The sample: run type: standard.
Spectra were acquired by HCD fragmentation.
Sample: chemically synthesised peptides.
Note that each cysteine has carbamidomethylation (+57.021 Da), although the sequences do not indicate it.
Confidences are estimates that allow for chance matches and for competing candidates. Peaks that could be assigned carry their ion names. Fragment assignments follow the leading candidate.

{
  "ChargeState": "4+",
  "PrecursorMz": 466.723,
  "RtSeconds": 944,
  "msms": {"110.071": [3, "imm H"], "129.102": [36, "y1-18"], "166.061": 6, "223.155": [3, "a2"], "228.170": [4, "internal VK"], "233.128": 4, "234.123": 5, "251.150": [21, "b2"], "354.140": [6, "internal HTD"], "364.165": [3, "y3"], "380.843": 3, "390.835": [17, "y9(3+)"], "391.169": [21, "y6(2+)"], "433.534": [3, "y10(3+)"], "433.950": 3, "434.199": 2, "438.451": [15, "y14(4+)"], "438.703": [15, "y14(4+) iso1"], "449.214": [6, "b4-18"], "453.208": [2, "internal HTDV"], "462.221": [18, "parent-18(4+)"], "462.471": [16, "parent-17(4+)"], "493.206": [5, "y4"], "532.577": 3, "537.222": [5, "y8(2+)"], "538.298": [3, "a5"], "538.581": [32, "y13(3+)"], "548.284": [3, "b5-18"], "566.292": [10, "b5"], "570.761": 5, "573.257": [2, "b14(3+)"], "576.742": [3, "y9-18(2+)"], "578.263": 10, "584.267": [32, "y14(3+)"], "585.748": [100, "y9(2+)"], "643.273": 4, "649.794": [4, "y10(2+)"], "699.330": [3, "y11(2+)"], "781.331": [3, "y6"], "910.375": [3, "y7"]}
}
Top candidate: IHTDVKPYECKECGK (confidence 99%)
Modifications: only the fixed ones
Chemical formula: C79H126N22O26S2
Cleavages seen: 11 of 14
Order not shown by the fragments: T3-D4, C10-K11, C13-G14